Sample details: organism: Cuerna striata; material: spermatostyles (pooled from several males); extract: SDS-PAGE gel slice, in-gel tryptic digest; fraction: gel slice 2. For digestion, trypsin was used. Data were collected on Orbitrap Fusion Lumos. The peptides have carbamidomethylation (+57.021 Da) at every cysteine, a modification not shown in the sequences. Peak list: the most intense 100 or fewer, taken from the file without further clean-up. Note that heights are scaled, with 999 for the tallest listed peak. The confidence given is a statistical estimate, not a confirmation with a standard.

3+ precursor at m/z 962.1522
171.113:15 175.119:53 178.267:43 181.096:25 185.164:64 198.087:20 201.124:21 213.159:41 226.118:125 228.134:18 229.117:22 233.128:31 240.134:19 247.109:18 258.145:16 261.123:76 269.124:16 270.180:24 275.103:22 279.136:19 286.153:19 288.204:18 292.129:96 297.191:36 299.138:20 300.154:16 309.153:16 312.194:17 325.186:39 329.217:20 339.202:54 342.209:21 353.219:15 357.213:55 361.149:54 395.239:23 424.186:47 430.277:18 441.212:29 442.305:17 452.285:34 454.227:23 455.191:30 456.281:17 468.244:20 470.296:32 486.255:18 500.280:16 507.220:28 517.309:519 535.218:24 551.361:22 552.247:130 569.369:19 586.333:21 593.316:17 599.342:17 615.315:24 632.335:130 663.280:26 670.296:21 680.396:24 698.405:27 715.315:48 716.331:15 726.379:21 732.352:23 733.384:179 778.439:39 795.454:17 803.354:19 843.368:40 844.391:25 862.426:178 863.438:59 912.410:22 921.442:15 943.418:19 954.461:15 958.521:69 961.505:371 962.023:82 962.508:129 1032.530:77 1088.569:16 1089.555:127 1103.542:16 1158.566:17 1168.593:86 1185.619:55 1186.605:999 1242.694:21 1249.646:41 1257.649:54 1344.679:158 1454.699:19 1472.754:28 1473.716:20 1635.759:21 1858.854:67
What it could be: {"LVGSIVEPYYQYQSAPGAVETN[Deamidated]SAALR": "99%"}
Backbone bonds with an ion: 21 of 26
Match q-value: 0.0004
Measured neutral mass: 2883.435 Da
Order not shown by the fragments: L1-V2, Y10-Q11, Y12-Q13, A18-V19
Fragment ions: {"171.11": "internal AV", "175.12": "y1", "185.16": "a2", "201.12": "internal SI", "213.16": "b2", "226.12": "internal APG", "228.13": "internal GAV", "229.12": "internal VE", "233.13": "internal PY-28", "240.13": "internal GSI-18", "258.15": "internal GSI", "261.12": "internal PY", "270.18": "b3", "288.20": "y2", "292.13": "internal YQ", "300.15": "internal AVE", "325.19": "internal PGAV", "329.22": "a4", "339.20": "b4-18", "342.21": "y3-17", "357.21": "b4", "424.19": "internal PYY", "430.28": "y4", "442.31": "a5", "452.29": "b5-18", "454.23": "internal PGAVE", "455.19": "internal YYQ", "470.30": "b5", "500.28": "y5-17", "507.22": "internal QYQS", "517.31": "y5", "551.36": "b6-18", "552.25": "internal PYYQ", "569.37": "b6", "615.32": "y6-17", "632.34": "y6", "680.40": "b7-18", "698.41": "b7", "733.38": "y7", "795.45": "b8", "843.37": "internal PYYQYQ", "862.43": "y8", "958.52": "b9", "1032.53": "y10", "1089.56": "y11", "1168.59": "y12-18", "1186.61": "y12", "1249.65": "b11", "1257.65": "y13", "1344.68": "y14"}